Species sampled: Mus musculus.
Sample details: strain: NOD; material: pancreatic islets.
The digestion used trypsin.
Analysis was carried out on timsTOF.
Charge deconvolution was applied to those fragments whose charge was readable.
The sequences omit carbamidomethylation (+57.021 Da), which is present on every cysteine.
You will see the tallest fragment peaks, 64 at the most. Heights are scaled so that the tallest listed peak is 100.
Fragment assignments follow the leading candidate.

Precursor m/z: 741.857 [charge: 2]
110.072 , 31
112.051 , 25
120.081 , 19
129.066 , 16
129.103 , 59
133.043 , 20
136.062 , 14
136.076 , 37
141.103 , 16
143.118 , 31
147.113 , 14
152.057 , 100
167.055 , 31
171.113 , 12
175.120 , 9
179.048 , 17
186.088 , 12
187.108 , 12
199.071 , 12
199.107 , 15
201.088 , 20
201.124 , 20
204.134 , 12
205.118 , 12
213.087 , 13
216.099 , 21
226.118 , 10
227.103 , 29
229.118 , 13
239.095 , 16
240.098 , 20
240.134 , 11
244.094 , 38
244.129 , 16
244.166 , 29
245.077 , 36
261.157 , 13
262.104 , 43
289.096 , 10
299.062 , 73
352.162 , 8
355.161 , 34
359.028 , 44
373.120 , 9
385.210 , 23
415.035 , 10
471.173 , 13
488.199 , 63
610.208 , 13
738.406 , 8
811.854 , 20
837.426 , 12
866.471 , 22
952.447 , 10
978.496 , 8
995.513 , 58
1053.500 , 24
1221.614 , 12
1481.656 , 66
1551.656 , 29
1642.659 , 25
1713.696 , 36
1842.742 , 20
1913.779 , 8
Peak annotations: y2 (262.104); y4 (488.199); b2 (129.066); b9 (866.471); b10 (995.513); b12 (1221.614); y2-H2O (244.094); y2-NH3 (245.077); y4-NH3 (471.173); b3-H2O (240.098); b10-NH3 (978.496); internal-PEQ (355.161)
Candidates, best first: {"AGEKPNGLVEPEQD": "80%"}
Measured neutral mass: 1481.699 Da